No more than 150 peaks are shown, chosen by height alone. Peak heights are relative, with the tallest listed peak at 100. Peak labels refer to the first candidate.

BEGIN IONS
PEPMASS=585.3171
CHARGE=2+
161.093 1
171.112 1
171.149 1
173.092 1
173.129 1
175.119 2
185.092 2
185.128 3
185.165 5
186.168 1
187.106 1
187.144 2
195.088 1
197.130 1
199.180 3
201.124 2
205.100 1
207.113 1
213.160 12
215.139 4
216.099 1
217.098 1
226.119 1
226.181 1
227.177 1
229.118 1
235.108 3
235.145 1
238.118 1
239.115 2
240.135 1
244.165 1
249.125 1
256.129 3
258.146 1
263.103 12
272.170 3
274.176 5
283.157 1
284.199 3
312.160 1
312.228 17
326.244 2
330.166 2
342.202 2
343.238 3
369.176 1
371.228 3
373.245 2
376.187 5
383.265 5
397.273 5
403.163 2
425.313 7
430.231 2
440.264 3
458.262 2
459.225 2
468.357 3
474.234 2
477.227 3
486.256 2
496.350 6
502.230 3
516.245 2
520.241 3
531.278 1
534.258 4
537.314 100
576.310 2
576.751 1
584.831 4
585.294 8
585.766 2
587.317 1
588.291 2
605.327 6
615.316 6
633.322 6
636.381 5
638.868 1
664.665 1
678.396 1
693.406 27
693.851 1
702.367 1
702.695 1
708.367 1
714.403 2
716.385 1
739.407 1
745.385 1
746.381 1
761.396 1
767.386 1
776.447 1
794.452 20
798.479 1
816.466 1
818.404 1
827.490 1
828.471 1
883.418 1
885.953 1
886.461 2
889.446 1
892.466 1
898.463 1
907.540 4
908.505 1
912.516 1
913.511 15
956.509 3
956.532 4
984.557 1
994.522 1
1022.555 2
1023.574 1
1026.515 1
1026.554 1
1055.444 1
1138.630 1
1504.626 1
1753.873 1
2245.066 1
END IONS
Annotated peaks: [(175.119, "y1"), (187.144, "internal LT-CO"), (197.130, "internal VP"), (201.124, "internal DL-CO"), (215.139, "internal LT"), (229.118, "internal DL"), (235.108, "a2"), (240.135, "internal TGV-H2O"), (258.146, "internal TGV"), (263.103, "b2"), (272.170, "y2"), (330.166, "internal DLT"), (371.228, "internal LTGV"), (376.187, "b3"), (440.264, "y4"), (459.225, "b4-H2O"), (477.227, "b4"), (516.245, "b5-H2O"), (534.258, "b5"), (537.314, "y5"), (576.310, "p-H2O++"), (605.327, "a6"), (615.316, "b6-H2O"), (633.322, "b6"), (636.381, "y6"), (693.406, "y7"), (776.447, "y8-H2O"), (794.452, "y8"), (898.463, "b9"), (907.540, "y9"), (1022.555, "y10")]
Peptide matches:
1. FDLTGVPPAPR, probability 0.99
Error: -3.8 ppm
Matched intensity: 55%
Backbone bonds with an ion: 9 of 10
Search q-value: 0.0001
Residues whose order the peaks leave open: P8-A9

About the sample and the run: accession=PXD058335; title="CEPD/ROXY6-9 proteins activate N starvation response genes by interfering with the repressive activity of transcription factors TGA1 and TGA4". The specimen is from Arabidopsis thaliana. Sample conditions: strain: Col-0; material: root; treatment: biotin 150 µM, 1 h; extract: streptavidin pull-down of biotinylated proteins. The protease here was trypsin. MS instrument: Q Exactive HF. Fragment m/z values are singly charged equivalents where a charge could be assigned, and as recorded otherwise.